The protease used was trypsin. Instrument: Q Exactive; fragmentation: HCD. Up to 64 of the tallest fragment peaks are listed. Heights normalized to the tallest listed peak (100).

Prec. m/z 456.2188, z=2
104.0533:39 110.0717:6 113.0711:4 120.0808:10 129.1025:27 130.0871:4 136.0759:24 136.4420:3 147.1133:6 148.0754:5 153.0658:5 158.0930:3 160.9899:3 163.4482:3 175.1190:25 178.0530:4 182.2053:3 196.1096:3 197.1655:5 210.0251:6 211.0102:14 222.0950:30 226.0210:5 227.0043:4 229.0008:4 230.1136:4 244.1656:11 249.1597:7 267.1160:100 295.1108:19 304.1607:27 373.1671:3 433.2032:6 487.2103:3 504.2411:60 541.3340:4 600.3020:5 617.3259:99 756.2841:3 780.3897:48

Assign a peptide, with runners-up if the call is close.
MYIAEER [0.99]

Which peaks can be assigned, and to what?
175.1190  y1
304.1607  y2
433.2032  y3
504.2411  y4
617.3259  y5
780.3897  y6
295.1108  b2
158.0930  y1-NH3
487.2103  y4-NH3
600.3020  y5-NH3
267.1160  a2
104.0533  immonium M
136.0759  immonium Y

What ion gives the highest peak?
The ion observed at m/z 267.1160 is a2. It represents the first 2 residues (MY), charge 1+, minus CO.

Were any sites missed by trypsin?
Zero missed sites.